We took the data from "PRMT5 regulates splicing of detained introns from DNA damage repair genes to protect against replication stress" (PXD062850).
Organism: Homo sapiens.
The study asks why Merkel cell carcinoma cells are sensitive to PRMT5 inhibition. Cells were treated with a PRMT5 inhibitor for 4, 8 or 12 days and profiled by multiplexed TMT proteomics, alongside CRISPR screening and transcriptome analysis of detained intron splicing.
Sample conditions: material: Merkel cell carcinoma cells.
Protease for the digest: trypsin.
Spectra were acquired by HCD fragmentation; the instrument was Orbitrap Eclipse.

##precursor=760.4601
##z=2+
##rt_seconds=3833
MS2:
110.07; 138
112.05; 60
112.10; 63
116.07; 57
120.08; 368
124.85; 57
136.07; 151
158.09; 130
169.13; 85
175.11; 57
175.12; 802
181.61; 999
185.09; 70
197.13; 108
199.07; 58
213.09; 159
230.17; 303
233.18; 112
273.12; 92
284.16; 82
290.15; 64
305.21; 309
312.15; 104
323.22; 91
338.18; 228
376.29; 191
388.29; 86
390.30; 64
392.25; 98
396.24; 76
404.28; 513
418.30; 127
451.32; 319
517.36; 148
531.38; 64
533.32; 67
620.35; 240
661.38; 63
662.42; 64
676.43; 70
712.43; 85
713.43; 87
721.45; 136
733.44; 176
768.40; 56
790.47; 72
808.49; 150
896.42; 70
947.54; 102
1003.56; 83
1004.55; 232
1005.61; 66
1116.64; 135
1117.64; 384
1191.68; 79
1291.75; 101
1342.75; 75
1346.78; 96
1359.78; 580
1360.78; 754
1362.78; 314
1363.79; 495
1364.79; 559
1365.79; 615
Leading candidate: [TMTpro]-VLGFSPVIIDR, secure, 99%
Mods: a TMTpro tag on the N-terminus; Molecular formula: C65[13C]7H119N15[15N]2O18; Error: -2.5 ppm; Matched intensity: 27%; Bonds covered: 6 of 10; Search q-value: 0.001; Protein: Isoform 2 of Caspase recruitment domain-containing protein 19 (CARD19, Q96LW7-2); Residues: 156-166; Protein's organism: Homo sapiens; Neutral mass: 1518.906 Da; Stretches of unproven order: G3-F4, P6-I9
Ions assigned: 120.08 -> imm(F) | 158.09 -> y1-NH3 | 175.12 -> y1 | 273.12 -> y2-NH3 | 284.16 -> internal-SPV | 290.15 -> y2 | 305.21 -> whole tag | 376.29 -> a1 | 404.28 -> b1 | 517.36 -> b2 | 712.43 -> y6 | 721.45 -> b4 | 790.47 -> b5-H2O | 808.49 -> b5 | 1003.56 -> y9 | 1116.64 -> y10